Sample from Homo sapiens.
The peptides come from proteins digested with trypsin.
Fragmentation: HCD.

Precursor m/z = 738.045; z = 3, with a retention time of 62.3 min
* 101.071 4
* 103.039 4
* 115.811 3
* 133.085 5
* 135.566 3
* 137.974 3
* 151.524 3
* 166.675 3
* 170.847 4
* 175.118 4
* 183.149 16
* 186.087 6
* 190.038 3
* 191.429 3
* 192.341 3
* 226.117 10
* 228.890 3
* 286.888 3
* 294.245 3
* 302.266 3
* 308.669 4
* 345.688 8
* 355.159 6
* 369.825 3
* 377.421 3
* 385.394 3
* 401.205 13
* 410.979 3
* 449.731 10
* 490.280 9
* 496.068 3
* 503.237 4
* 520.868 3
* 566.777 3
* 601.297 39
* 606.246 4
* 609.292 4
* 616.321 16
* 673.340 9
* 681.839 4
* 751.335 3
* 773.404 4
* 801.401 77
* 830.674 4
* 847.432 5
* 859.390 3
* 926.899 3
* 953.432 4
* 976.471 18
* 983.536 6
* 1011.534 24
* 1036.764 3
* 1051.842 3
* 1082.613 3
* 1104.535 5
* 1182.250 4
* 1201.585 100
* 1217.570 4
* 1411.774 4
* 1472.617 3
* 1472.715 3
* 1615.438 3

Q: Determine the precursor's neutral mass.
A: 2211.113 Da = 3 × (m/z − 1.00728).

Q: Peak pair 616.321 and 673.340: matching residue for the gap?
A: Observed difference: 57.019. Matching residue: glycine (G). Residue mass: 57.021.

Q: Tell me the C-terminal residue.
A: Arginine, written R.

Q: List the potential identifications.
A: RAM[Oxidation]AGLGQPLPQEELDAMIR
Probability: 99%
Other candidates: nothing close

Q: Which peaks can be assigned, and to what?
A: 101.071 -> imm Q; 175.118 -> y1+; 186.087 -> internal GQ; 226.117 -> internal QP; 308.669 -> b6++; 355.159 -> internal PQE; 401.205 -> b8++; 449.731 -> b9++; 490.280 -> y4+; 503.237 -> b5+; 601.297 -> y10++; 616.321 -> b6+; 673.340 -> b7+; 773.404 -> a8+; 801.401 -> b8+; 847.432 -> y7+; 976.471 -> y8+; 983.536 -> a10+; 1011.534 -> b10+; 1104.535 -> y9+; 1201.585 -> y10+

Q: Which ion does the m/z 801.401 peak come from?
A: Assignment for m/z 801.401: b8+, i.e. the first 8 residues (RAMAGLGQ), charge 1+.

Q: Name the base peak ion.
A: Peak at m/z 1201.585, assigned y10+: the last 10 residues (PQEELDAMIR), charge 1+.

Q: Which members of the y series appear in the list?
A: y1, y4, y7, y8, y9 and y10.